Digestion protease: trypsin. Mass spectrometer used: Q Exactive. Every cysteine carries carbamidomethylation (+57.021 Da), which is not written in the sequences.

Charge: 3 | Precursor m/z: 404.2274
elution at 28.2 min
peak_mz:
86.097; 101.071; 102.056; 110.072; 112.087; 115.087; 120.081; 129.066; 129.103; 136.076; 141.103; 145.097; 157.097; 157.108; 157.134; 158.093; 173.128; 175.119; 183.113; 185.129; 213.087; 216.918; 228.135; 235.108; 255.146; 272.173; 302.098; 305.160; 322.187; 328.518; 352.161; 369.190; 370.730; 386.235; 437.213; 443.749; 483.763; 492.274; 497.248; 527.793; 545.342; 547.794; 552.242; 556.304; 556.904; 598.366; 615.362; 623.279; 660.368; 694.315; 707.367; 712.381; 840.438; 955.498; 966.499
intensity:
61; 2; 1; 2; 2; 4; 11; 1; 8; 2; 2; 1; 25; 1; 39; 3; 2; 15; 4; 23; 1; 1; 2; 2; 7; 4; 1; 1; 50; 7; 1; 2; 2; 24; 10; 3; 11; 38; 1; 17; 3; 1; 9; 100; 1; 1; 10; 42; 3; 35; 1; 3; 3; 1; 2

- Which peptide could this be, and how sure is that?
  VGAPDRPVFPR, firm

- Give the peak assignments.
  * 175.119 = y_1
* 272.173 = y_2
* 615.362 = y_5
* 386.235 = y_6++
* 443.749 = y_7++
* 492.274 = y_8++
* 328.518 = y_8+++
* 527.793 = y_9++
* 556.304 = y_10++
* 157.097 = b_2
* 228.135 = b_3
* 157.108 = y_1-H2O
* 158.093 = y_1-NH3
* 255.146 = y_2-NH3
* 483.763 = y_8-NH3++
* 547.794 = y_10-NH3++
* 129.103 = a_2
* 101.071 = internal GA-CO
* 129.066 = internal GA
* 213.087 = internal PD
* 369.190 = internal PDR
* 712.381 = internal PDRPVF
* 112.087 = imm R-NH3
* 120.081 = imm F
Probably co-isolated: LAADDFR, charge 2, m/z 404.20; its peaks: b_2 185.129, y_2 322.187, y_3 437.213, y_4 552.242, y_5 623.279, y_6 694.315